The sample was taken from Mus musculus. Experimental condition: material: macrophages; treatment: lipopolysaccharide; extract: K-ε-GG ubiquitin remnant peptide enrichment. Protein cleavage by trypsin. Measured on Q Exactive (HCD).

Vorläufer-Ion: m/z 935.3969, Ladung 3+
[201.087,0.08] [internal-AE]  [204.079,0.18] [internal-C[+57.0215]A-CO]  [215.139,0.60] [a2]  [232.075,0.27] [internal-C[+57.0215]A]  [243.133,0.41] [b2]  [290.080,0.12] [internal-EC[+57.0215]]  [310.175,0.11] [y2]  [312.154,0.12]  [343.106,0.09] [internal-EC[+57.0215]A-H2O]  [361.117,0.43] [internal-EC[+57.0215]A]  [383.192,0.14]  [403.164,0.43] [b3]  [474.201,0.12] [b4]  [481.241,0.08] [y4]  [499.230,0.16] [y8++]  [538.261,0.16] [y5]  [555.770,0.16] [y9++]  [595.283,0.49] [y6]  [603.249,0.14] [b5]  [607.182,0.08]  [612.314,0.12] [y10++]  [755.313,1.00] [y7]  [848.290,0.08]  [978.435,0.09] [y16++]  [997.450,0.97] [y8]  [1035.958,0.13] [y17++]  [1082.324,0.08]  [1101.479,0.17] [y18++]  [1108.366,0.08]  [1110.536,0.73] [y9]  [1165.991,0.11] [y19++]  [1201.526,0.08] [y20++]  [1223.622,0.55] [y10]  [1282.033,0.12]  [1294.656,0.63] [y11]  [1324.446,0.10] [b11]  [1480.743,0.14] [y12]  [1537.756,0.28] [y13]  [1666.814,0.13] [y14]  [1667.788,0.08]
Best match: LEC[+57.0215]AEMDC[+57.0215]EEGWALLK[+114.0429]C[+57.0215]GGGNYK, 99%
Modifications: carbamidomethylation on C3, carbamidomethylation on C8, a diglycine remnant of ubiquitin on K16 and carbamidomethylation on C17 | Molecular formula: C116H178N32O41S4 | Mass error: -0.8 ppm | Intensity explained: 92% | Protein's organism: Mus musculus | Measured neutral mass: 2803.169 Da | Order not fixed by the main ion series: L1-E2, C8-E9, G20-N21, Y22-K23